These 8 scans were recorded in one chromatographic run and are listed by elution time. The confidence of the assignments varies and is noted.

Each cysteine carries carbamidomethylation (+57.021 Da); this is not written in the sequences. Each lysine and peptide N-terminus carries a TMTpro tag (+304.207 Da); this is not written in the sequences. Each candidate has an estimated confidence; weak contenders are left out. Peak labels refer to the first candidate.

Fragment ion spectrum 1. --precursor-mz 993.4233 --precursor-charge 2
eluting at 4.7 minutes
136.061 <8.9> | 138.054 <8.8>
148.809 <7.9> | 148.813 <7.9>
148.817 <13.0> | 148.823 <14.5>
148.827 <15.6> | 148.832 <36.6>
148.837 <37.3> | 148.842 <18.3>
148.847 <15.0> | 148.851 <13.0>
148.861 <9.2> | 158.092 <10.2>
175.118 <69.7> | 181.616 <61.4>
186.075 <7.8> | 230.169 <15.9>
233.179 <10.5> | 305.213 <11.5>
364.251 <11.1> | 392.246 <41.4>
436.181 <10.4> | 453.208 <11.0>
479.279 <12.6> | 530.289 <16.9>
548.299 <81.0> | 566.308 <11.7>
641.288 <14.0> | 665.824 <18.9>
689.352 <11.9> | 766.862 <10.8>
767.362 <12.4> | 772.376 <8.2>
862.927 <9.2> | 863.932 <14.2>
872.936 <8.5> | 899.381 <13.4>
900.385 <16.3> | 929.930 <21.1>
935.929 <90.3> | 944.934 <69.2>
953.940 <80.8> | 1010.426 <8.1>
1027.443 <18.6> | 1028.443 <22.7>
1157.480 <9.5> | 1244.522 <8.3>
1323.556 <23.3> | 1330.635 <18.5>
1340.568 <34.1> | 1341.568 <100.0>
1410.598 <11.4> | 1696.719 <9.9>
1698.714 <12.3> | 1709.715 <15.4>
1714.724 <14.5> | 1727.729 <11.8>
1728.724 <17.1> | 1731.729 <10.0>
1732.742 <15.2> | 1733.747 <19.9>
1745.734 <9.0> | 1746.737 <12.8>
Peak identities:
mz,ion
175.12,y1 +R
453.21,y3 +YD
641.29,y5 +ST
899.38,y8 +GSN
1027.44,y9 +Q
1340.57,y12 +PSE
392.25,b1 +S
479.28,b2 +S
158.09,y1-NH3
436.18,y3-NH3
548.30,b3-H3PO4
364.25,a1
305.21,tag ion
1028.44,y9 iso1
First choice: SSS[+79.9663]PSEQGSNSTYDR (0.95)
Modifications: phosphorylation on S3
Mass error: -0.8 ppm

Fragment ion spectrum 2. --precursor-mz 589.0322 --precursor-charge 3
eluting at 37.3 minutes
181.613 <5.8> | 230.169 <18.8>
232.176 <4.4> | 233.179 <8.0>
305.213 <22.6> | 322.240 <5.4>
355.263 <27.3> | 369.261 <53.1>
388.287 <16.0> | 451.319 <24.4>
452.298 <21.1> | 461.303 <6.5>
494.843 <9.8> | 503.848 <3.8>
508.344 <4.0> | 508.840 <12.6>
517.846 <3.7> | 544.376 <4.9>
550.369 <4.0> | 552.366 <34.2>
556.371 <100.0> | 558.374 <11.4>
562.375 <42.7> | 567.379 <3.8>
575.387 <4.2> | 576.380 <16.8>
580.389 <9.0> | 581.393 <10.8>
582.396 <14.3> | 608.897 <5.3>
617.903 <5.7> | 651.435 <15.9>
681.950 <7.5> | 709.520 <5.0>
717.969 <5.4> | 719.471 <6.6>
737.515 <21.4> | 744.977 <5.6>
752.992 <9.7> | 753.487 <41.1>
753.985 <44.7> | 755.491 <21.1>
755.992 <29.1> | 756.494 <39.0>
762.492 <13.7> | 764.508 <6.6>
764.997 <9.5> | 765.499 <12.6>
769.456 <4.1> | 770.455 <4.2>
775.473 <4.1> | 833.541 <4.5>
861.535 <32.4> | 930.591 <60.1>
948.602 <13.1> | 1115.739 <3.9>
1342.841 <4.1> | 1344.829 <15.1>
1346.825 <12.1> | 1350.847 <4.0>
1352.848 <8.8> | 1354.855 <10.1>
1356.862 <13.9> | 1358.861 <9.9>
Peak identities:
mz,ion
451.32,y1 +K
552.37,y2 +T
651.44,y3 +V
737.52,b1 +K
369.26,b1^2
833.54,y5-H3PO4
930.59,y6-H3PO4
452.30,b3-H3PO4^2
508.84,b4-H3PO4^2
1115.74,b5-H3PO4
558.37,b5-H3PO4^2
608.90,b6-H3PO4^2
709.52,a1
556.37,prec-H3PO4^3
305.21,tag ion
First choice: KPS[+79.9663]IVTK (0.99)
Modifications: phosphorylation on S3
Mass error: +0.9 ppm

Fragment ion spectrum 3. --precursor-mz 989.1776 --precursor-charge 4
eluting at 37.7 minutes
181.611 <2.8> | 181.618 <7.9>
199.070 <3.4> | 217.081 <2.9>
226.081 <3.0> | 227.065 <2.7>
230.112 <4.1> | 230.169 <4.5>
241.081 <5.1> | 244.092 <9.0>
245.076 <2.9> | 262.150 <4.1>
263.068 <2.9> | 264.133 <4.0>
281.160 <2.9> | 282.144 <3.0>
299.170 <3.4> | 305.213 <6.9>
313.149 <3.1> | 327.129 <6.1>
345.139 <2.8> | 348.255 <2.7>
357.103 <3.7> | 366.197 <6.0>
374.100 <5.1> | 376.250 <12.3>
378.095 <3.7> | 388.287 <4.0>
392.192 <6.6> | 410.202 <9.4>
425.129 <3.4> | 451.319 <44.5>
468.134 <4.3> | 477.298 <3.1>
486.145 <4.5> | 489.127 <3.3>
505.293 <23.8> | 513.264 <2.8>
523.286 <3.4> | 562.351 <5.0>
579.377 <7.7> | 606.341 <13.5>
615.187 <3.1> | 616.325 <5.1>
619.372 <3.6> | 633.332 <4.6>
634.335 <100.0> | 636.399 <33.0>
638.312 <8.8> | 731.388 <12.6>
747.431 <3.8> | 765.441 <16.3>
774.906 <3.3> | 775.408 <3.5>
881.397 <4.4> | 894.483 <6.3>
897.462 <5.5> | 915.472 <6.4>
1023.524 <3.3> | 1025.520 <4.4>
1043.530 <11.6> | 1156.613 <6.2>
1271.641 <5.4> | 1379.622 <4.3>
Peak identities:
mz,ion
451.32,y1 +K
579.38,y2 +Q
636.40,y3 +G
765.44,y4 +E
894.48,y5 +E
1023.52,y6 +E
376.25,b1 +A
505.29,b2 +E
634.34,b3 +E
731.39,b4 +P
915.47,b6 +PS
1043.53,b7 +Q
1156.61,b8 +L
1271.64,b9 +D
562.35,y2-NH3
619.37,y3-NH3
747.43,y4-H2O
1379.62,y10-H3PO4
616.33,b3-H2O
897.46,b6-H2O
1025.52,b7-H2O
348.26,a1
477.30,a2
606.34,a3
199.07,DT-H2O internal
217.08,DT internal
227.07,DE-H2O internal
230.11,TQ internal
244.09,DQ internal
245.08,DE internal
263.07,DM[+15.9949] internal
264.13,PPS-H2O internal
282.14,PPS internal
313.15,PSQ internal
327.13,QDT-H2O internal
345.14,QDT internal
378.10,DM[+15.9949]D internal
410.20,PPSQ internal
523.29,PPSQL internal
638.31,PPSQLD internal
305.21,tag ion
First choice: AEEPPSQLDQDTQVQDM[+15.9949]DEGS[+79.9663]DDEEEGQK (0.90) or AEEPPSQLDQDT[+79.9663]QVQDM[+15.9949]DEGSDDEEEGQK (0.05)
The site of the modification is ambiguous.
Modifications: oxidation on M17 and phosphorylation on S21
Mass error: -0.0 ppm

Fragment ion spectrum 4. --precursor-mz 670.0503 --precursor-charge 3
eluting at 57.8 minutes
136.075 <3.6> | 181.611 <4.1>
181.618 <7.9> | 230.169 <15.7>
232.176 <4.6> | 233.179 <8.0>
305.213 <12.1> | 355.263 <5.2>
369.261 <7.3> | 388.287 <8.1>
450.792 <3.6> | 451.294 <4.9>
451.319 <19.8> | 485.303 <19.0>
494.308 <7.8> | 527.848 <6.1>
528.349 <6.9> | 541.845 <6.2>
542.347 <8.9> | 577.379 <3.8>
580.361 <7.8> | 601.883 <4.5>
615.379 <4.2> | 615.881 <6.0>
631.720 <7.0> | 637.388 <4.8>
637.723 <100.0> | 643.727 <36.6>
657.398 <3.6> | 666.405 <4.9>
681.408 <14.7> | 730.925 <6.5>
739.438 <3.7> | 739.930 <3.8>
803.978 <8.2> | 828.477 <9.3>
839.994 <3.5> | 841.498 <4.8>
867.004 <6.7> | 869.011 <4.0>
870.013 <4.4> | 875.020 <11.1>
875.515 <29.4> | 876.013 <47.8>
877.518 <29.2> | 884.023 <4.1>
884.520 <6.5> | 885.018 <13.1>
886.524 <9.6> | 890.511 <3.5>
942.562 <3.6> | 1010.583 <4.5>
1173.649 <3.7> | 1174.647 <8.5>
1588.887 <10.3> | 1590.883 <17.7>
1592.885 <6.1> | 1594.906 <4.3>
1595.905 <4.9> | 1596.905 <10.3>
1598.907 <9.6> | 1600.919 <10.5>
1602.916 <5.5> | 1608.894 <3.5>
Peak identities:
mz,ion
451.32,y1 +K
580.36,y2 +E
681.41,y3 +T
828.48,y4 +F
369.26,b1^2 +K
450.79,b2^2 +Y
1010.58,y6-H3PO4
1173.65,y7-H3PO4
485.30,b3-H3PO4^2
541.85,b4-H3PO4^2
615.38,b5-H3PO4^2
637.39,prec-H3PO4^3
136.08,immonium Y
305.21,tag ion
615.88,b5-H3PO4^2 iso1
First choice: KYS[+79.9663]IFTEK (0.99)
Modifications: phosphorylation on S3
Mass error: +1.3 ppm

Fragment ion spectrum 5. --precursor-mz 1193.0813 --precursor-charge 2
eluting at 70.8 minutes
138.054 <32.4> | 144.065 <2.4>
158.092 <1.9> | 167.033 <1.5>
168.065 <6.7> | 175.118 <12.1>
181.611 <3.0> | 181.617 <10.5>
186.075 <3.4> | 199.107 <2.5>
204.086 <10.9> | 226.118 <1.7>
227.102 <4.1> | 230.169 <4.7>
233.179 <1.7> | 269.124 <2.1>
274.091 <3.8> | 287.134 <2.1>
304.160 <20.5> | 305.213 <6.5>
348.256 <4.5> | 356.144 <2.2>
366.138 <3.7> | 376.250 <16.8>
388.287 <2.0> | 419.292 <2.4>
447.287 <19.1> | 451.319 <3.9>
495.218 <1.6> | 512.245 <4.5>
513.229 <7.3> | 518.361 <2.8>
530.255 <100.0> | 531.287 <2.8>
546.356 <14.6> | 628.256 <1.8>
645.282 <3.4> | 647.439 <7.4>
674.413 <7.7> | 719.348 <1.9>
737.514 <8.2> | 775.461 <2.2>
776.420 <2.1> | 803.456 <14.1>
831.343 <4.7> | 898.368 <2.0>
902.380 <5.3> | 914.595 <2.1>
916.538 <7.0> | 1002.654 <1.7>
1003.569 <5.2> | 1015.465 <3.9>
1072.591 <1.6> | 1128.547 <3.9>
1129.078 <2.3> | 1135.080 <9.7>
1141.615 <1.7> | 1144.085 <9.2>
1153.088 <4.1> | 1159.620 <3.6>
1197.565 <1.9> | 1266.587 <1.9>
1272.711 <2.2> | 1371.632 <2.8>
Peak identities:
mz,ion
175.12,y1 +R
304.16,y2 +E
530.26,y4 +PE
645.28,y5 +D
831.34,y7 +GE
902.38,y8 +A
1015.47,y9 +L
1128.55,y10 +I
376.25,b1 +A
447.29,b2 +A
546.36,b3 +V
674.41,b4 +Q
803.46,b5 +E
916.54,b6 +L
1003.57,b7 +S
158.09,y1-NH3
287.13,y2-NH3
512.25,y4-H2O
513.23,y4-NH3
628.26,y5-NH3
1197.57,y11-H3PO4
1371.63,y13-H3PO4
1072.59,b8-H2O
1159.62,b9-H3PO4
1272.71,b10-H3PO4
348.26,a1
419.29,a2
518.36,a3
775.46,a5
1144.09,prec-H3PO4^2
199.11,PE-CO internal
227.10,PE internal
356.14,PEE internal
305.21,tag ion
First choice: AAVQELSSS[+79.9663]ILAGEDPEER (0.70) or AAVQELSS[+79.9663]SILAGEDPEER (0.30)
The site of the modification is ambiguous.

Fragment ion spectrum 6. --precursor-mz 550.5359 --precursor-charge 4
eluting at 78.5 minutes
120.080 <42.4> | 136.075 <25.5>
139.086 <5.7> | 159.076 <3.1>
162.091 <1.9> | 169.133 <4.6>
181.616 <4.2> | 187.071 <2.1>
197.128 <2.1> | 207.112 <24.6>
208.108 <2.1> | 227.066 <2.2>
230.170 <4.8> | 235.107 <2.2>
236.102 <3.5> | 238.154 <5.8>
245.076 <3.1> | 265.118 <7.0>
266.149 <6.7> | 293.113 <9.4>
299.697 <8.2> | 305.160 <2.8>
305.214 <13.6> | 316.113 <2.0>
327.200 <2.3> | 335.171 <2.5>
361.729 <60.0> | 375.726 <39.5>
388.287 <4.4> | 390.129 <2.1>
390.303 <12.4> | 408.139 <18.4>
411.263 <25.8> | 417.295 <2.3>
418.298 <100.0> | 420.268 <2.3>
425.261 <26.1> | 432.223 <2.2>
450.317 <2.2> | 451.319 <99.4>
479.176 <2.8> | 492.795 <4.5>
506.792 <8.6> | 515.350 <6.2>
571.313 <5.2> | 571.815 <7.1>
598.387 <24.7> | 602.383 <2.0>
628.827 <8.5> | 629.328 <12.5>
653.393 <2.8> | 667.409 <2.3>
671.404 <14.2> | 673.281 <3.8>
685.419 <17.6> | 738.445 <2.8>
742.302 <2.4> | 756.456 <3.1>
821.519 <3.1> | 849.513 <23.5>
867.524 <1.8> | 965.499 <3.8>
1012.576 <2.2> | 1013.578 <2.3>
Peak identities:
mz,ion
451.32,y1 +K
598.39,y2 +F
299.70,y2^2
685.42,y3 +S
756.46,y4 +A
418.30,b1 +L
515.35,b2 +P
602.38,b3 +S
965.50,b6 +S[+79.9663]PV
667.41,y3-H2O
738.45,y4-H2O
671.40,b4-H3PO4
867.52,b6-H3PO4
390.30,a1
159.08,AS internal
169.13,PV-CO internal
187.07,DA internal
197.13,PV internal
207.11,SF-CO internal
227.07,ED-H2O internal
235.11,SF internal
245.08,ED internal
265.12,YE-CO internal
293.11,YE internal
316.11,EDA internal
390.13,YED-H2O internal
408.14,YED internal
479.18,YEDA internal
120.08,immonium F
136.08,immonium Y
305.21,tag ion
First choice: LPSS[+79.9663]PVYEDAASFK (0.98)
Modifications: phosphorylation on S4
Mass error: -0.6 ppm

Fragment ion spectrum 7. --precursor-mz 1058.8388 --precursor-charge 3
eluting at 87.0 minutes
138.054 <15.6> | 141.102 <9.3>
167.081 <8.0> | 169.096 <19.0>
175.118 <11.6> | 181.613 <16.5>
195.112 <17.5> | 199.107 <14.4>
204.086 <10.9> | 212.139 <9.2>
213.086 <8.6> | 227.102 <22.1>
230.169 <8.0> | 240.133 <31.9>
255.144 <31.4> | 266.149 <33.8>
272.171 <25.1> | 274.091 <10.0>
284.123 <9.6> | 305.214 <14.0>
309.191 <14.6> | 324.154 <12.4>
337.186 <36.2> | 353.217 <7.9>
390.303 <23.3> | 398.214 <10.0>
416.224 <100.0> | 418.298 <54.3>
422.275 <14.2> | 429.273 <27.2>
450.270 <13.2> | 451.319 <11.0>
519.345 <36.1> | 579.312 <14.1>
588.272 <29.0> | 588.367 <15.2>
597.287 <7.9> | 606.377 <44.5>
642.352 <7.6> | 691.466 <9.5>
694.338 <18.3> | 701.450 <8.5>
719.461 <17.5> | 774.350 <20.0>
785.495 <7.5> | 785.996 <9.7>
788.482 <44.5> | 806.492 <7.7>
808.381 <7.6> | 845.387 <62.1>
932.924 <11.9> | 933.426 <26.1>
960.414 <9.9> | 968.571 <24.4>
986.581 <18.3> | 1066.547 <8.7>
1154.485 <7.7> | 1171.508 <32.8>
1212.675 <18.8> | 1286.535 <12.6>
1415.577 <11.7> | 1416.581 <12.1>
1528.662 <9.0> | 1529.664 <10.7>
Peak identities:
mz,ion
175.12,y1 +R
272.17,y2 +P
416.22,y4 +GS
588.27,y6 +GD
774.35,y7 +W
845.39,y8 +A
960.41,y9 +D
1171.51,y11 +NP
1286.54,y12 +D
1415.58,y13 +E
1528.66,y14 +L
932.92,y18^2
418.30,b1 +I
519.35,b2 +T
606.38,b3 +S
719.46,b4 +I
806.49,b5 +S
255.14,y2-NH3
398.21,y4-H2O
1154.49,y11-NH3
588.37,b3-H2O
701.45,b4-H2O
788.48,b5-H2O
986.58,b7-H3PO4
1066.55,b7-H2O
1212.68,b9-H3PO4
390.30,a1
691.47,a4
141.10,PA-CO internal
169.10,PA internal
195.11,PP internal
199.11,PE-CO internal
213.09,PD internal
227.10,PE internal
240.13,PAA internal
266.15,PPA internal
284.12,PDA internal
324.15,PEP internal
337.19,PPAA internal
353.22,PAAL internal
450.27,PPAAL internal
579.31,PPAALE internal
597.29,PAALED internal
305.21,tag ion
933.43,y18^2 iso1
1416.58,y13 iso1
1529.66,y14 iso1
First choice: ITSISPT[+79.9663]PEPPAALEDNPDAWGDGSPR (0.50) or ITSIS[+79.9663]PTPEPPAALEDNPDAWGDGSPR (0.45)
The site of the modification is ambiguous.

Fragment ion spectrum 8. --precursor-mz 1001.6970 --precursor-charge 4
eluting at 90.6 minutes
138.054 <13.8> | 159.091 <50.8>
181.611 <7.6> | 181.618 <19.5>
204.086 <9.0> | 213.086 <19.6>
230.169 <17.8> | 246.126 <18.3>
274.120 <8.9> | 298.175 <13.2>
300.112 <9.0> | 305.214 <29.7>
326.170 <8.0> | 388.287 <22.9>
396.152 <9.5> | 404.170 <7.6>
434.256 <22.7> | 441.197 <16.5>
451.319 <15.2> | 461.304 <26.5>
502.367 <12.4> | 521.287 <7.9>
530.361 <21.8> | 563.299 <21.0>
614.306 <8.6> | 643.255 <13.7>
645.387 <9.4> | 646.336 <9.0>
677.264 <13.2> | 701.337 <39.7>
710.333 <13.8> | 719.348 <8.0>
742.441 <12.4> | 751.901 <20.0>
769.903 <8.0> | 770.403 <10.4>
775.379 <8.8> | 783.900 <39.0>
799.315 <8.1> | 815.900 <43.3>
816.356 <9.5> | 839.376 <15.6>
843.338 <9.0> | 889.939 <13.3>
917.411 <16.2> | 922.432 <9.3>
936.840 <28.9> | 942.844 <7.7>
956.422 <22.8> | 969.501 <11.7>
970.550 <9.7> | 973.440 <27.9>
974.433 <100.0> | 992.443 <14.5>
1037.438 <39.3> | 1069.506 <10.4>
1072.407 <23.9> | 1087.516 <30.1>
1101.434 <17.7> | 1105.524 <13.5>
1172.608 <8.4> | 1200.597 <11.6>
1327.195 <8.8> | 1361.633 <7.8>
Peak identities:
mz,ion
396.15,y3 +PS[+79.9663]L
799.32,y6 +SCR
1072.41,y9 +GTD
434.26,b1 +E
563.30,b2 +E
710.33,b3 +M[+15.9949]
839.38,b4 +E
1101.43,b6 +M[+15.9949]D
815.90,b8^2 +PK
298.18,y3-H3PO4
614.31,y5-H3PO4
701.34,y6-H3PO4
917.41,y8-H3PO4
974.43,y9-H3PO4
1087.52,y10-H3PO4
1200.60,y11-H3PO4
646.34,b3-CH4SO
775.38,b4-CH4SO
1037.44,b6-CH4SO
326.17,PDL internal
404.17,SCR internal
441.20,PDLD internal
643.26,PDLDSD internal
645.39,DPK internal
742.44,DPKP internal
970.55,PKPDLD internal
159.09,immonium W
305.21,tag ion
First choice: EEM[+15.9949]EM[+15.9949]DPKPDLDSDSWCLLGTDSCRPS[+79.9663]L (0.98)
Modifications: oxidation on M3, oxidation on M5 and phosphorylation on S27
Mass error: +1.5 ppm

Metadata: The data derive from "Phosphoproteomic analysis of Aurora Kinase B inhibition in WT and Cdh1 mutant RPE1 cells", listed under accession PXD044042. The sample under study is from Homo sapiens. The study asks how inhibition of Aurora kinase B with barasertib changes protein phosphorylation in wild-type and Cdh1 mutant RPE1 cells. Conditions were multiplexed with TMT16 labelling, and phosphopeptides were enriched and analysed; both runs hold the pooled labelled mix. The sample: strain: RPE1; material: cells; tmt mix: wild type and Cdh1 mutant, barasertib and untreated. Digest: trypsin. Acquired on Orbitrap Eclipse with HCD.